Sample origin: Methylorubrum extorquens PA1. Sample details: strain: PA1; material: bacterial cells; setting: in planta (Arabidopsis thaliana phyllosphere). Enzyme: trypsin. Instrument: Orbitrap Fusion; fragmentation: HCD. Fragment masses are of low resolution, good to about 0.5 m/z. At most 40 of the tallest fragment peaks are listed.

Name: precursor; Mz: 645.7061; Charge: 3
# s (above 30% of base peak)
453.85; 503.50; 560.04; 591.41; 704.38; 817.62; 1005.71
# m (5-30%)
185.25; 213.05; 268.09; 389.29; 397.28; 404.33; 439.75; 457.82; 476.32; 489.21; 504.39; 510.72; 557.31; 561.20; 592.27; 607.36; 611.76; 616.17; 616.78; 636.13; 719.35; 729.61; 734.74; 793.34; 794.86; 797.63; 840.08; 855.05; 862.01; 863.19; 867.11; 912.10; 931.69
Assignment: LVEHGRDVVILLDSITR (very strong)
Chemical formula: C85H147N25O26
Calculated mass: 1934.0949 Da
Precursor mass error: +0.8 ppm
From protein: Transcription termination factor Rho (rho, A0A2N9AUW6)
Protein positions: 322-338
Taxon: Methylorubrum extorquens
Measured neutral mass: 1934.096 Da
Interpreted peaks: 185.25 = a2; 213.05 = b2; 389.29 = y3; 404.33 = b7 2+; 453.85 = b8 2+; 476.32 = y4; 503.50 = b9 2+; 560.04 = b10 2+; 591.41 = y5; 592.27 = y5 iso1; 616.78 = b11 2+; 704.38 = y6; 797.63 = y14 2+; 817.62 = y7; 862.01 = y15 2+; 1005.71 = b9